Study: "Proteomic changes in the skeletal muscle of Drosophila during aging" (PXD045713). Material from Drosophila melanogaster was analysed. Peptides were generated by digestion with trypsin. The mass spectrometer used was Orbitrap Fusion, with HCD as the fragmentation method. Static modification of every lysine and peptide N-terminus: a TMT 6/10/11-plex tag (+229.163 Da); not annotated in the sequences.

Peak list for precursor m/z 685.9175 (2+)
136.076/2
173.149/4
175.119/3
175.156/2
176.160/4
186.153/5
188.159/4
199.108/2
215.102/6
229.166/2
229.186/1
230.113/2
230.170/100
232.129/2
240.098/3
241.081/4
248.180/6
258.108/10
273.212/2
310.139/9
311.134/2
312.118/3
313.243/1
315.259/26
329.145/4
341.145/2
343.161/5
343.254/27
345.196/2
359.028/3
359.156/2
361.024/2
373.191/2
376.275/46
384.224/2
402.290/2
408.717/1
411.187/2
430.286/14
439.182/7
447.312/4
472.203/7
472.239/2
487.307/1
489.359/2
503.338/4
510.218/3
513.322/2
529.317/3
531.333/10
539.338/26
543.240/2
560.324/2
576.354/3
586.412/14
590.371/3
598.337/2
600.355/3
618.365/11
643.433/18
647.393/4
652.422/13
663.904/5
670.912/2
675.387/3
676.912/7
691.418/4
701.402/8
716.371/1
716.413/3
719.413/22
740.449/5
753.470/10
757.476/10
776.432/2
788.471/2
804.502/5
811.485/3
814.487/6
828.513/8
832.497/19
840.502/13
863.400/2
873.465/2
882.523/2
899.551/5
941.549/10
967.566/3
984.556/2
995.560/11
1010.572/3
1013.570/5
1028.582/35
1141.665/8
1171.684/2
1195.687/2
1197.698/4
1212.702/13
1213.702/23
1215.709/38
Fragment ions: tag ion at 230.170, y1 at 376.275, y7 at 1028.582, b1 at 343.254, a1 at 315.259, y2 at 539.338, b5 at 719.413, b6 at 832.497, b2 at 430.286, y3 at 652.422, y5 at 840.502, b4 at 618.365, b7 at 995.560, y6 at 941.549, y4 at 753.470, b3 at 531.333, b5-H2O at 701.402, p-H2O 2+ at 676.912, b6-H2O at 814.487, a6 at 804.502, a5 at 691.418, a3 at 503.338, a4 at 590.371, a7 at 967.566, b4-H2O at 600.355, y7-H2O at 1010.572, a2 at 402.290, Imm-Y at 136.076, b3-H2O at 513.322
Putative peptide: ISTSTLYK, 99%
Formula: C57[13C]8H109N11[15N]2O18
Calculated monoisotopic mass: 1369.8223 Da
Bond coverage: 7 of 7
Measured neutral mass: 1369.820 Da
Order not shown by the fragments: none